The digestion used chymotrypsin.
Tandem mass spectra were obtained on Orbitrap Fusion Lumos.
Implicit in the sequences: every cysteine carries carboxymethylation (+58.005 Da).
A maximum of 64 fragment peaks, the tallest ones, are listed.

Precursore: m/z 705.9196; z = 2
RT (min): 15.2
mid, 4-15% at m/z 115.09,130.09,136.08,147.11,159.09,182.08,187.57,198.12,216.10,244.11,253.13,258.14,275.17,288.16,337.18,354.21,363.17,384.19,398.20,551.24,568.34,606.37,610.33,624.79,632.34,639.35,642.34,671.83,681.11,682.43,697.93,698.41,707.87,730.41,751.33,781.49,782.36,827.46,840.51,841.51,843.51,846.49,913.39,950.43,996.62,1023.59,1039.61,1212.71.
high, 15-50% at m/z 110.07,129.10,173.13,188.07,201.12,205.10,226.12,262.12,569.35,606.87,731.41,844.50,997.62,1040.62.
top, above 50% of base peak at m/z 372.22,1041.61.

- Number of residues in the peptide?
  Number of residues: 13.

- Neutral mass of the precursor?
  Multiplying (m/z − 1.00728) by 2 gives a neutral mass of 1409.825 Da.

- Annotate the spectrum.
  147.11: y1 +K | 275.17: y2 +Q | 372.22: y3 +P | 568.34: y5 +PV | 201.12: b2 +SL | 288.16: b3 +S | 730.41: b7 | 843.51: b8 +L | 1039.61: b10 +PV | 129.10: y1-H2O | 130.09: y1-NH3 | 258.14: y2-NH3 | 354.21: y3-H2O | 398.20: b4-H2O | 173.13: a2

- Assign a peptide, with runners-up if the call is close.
  SLSQSKVLPVPQK
Match probability: 0.99